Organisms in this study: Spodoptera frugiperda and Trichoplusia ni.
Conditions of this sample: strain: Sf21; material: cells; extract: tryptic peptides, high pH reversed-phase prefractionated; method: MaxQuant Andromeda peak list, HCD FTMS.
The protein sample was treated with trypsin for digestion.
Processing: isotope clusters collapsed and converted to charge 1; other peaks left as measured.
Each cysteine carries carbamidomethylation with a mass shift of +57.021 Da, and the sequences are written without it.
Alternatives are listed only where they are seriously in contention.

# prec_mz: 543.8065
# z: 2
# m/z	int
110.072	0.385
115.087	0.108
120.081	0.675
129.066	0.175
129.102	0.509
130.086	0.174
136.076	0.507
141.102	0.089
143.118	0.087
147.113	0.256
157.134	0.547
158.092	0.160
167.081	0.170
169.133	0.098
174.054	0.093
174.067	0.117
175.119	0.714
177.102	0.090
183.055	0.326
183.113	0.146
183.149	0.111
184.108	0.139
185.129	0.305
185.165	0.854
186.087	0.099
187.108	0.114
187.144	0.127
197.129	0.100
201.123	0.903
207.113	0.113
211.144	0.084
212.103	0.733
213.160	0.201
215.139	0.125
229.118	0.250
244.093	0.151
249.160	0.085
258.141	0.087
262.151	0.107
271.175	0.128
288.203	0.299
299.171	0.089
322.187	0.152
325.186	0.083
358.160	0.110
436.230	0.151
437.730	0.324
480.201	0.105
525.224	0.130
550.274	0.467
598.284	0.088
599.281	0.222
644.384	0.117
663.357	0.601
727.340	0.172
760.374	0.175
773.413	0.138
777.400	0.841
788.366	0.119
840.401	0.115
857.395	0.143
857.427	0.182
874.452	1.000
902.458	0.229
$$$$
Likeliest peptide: LVPNINNFR (prob. 99%)
PTMs: none
Chemical formula: C49H79N15O13
Monoisotopic mass: 1085.5982 Da
Matched intensity: 40%
Backbone bonds with an ion: 7 of 8
Measured neutral mass: 1085.598 Da
Matched peaks: 120.081 immonium F, 158.092 y1-NH3+, 175.119 y1+, 185.165 a2+, 213.160 b2+, 322.187 y2+, 325.186 PNI internal, 436.230 y3+, 437.730 y7++, 550.274 y4+, 663.357 y5+, 760.374 y6-NH3+, 777.400 y6+, 857.427 y7-NH3+, 874.452 y7+